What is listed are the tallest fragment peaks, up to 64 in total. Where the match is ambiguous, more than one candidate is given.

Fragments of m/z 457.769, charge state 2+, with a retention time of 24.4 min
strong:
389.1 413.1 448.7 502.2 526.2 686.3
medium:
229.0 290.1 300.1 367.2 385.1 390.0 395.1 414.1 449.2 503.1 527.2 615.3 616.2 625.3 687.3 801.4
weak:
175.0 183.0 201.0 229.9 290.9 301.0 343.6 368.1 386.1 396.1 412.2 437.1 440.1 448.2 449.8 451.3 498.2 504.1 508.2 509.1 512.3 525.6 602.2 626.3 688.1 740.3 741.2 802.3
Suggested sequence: LGQLNIGIS 0.75; alternatively PSDLILTR 0.05
Measured neutral mass: 913.523 Da
Peaks accounted for under the best match: 201.0 [y2-H2O], 389.1 [y4], 390.0 [y4 isotope], 395.1 [b4-NH3], 396.1 [b4-NH3 isotope], 448.7 [precursor-H2O(2+)], 498.2 [a5], 503.1 [y5], 504.1 [y5 isotope], 508.2 [b5-H2O], 526.2 [b5], 527.2 [b5 isotope], 801.4 [y8], 802.3 [y8 isotope]

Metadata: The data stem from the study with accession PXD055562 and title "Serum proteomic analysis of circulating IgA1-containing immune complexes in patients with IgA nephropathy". Source organism: Homo sapiens. For digestion, trypsin was used. Recorded on LTQ Orbitrap Velos. Fragment masses are of low resolution, good to about 0.5 m/z.